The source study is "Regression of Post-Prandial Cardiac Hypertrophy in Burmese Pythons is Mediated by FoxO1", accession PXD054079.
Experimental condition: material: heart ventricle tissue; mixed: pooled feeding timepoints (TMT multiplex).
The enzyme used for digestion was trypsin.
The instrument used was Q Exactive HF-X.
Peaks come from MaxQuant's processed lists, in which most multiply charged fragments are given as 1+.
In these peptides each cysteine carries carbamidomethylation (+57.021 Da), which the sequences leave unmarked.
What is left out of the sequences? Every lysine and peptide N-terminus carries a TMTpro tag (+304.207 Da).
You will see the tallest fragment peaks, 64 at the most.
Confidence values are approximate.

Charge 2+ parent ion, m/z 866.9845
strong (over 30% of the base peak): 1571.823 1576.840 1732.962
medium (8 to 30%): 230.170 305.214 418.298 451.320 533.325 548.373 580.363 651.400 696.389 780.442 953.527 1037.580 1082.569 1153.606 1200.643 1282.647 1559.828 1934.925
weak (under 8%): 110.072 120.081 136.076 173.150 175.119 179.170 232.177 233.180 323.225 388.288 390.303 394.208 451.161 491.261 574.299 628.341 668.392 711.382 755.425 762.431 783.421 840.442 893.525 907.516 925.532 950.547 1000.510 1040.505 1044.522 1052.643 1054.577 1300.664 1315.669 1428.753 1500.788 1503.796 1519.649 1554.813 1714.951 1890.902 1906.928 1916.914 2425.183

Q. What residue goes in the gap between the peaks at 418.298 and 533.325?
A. The spacing comes out at 115.027. That corresponds to aspartate (D), residue mass 115.027.

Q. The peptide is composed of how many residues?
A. The peptide is 10 residues long.

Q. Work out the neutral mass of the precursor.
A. 1731.954 Da, obtained as 2 × (m/z − 1.00728).

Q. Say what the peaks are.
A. y1 (451.320), y2 (580.363), y3 (651.400), y4 (780.442), y5 (893.525), y6 (950.547), y7 (1037.580), y8 (1200.643), y9 (1315.669), b1 (418.298), b2 (533.325), b3 (696.389), b4 (783.421), b5 (840.442), b6 (953.527), b7 (1082.569), b8 (1153.606), b9 (1282.647), y4-H2O (762.431), a1 (390.303), a3 (668.392), a4 (755.425), a6 (925.532), a7 (1054.577), p (1732.962), Imm-Y (136.076), tag ion (305.214)

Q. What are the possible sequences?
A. LDYSGLEAEK
Confidence: 99%

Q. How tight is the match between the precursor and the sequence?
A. theoretical_mz=866.9843; error=+0.3 ppm.

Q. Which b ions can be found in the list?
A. b1, b2, b3, b4, b5, b6, b7, b8 and b9.

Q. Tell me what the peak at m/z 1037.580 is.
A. That peak, m/z 1037.580, is y7: the last 7 residues (SGLEAEK), charge 1+.